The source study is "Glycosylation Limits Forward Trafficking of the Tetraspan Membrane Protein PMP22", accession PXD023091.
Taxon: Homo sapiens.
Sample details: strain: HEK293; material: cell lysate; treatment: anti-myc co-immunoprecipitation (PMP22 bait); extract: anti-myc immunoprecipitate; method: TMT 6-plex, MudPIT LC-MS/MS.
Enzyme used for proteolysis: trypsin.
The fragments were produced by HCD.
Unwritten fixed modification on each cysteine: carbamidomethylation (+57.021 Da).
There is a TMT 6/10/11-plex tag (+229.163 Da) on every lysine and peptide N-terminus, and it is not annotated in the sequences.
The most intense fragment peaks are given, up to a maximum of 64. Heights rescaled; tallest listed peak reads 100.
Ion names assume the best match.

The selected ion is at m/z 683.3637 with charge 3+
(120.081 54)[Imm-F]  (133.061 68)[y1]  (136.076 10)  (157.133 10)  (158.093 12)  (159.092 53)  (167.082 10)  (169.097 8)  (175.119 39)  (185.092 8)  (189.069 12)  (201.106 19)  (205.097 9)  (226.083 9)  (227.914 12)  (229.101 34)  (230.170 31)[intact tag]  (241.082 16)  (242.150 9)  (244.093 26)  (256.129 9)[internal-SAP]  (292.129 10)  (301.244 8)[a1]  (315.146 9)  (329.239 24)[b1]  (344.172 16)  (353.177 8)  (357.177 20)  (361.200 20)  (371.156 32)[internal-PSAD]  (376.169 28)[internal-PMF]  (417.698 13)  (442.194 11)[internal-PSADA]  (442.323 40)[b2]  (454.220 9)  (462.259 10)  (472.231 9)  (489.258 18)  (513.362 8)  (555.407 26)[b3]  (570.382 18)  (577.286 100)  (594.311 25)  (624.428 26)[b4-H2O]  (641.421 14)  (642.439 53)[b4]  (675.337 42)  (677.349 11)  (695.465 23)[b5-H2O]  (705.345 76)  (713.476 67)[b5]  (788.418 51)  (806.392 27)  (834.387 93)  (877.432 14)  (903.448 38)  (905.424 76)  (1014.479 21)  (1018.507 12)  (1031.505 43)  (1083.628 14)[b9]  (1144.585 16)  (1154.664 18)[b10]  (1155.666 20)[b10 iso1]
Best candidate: VIISAPSADAPMFVMGVN
Reliability: good, 90%
Competing matches: nothing close
Formula: C89[13C]4H151N20[15N]O26S2
Share of listed intensity explained: 33%
Protein: Glyceraldehyde-3-phosphate dehydrogenase (GAPDH, P04406)
Neutral mass: 2047.069 Da
Specificity: one end was not made by the enzyme
Order not shown by the fragments: P6-D9, P11-V17